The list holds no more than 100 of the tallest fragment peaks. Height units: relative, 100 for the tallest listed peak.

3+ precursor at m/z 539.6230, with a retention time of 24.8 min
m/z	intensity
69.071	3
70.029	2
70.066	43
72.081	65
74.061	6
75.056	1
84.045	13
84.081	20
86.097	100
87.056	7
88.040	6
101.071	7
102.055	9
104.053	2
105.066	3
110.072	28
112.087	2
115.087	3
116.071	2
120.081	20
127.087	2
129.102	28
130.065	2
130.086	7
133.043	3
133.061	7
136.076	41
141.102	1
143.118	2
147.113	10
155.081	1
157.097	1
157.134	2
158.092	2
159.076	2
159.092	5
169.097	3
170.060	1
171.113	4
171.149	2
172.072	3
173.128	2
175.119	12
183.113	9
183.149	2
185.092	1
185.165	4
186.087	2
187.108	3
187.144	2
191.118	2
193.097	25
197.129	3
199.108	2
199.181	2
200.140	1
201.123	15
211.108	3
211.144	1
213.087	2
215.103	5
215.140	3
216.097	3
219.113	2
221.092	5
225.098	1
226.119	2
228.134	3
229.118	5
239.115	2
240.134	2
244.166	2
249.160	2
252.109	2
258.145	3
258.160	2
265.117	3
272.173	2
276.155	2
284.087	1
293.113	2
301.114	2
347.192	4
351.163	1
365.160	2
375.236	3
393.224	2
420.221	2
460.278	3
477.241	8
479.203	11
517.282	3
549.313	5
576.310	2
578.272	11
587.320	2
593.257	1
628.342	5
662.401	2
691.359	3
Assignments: {"175.119": "y1", "479.203": "y4", "578.272": "y5", "691.359": "y6", "215.140": "b2", "628.342": "b5", "158.092": "y1-NH3", "197.129": "b2-H2O", "187.144": "a2", "72.081": "immonium V", "74.061": "immonium T", "84.045": "immonium E-H2O", "86.097": "immonium L/I", "101.071": "immonium Q", "102.055": "immonium E", "112.087": "immonium R-NH3", "133.043": "immonium C(cam)"}
Putative peptide: ITRQEIGQIVGC[Carbamidomethyl]SR
Reliability: fairly high, 90%
Modifications: carbamidomethylation on C12
Formula: C66H117N23O22S
Mass error: +0.5 ppm
Order not fixed by the main ion series: I1-T2, R3-E5, I6-Q8, G11-S13

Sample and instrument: Cleavage enzyme: trypsin. The data come from Q Exactive HF.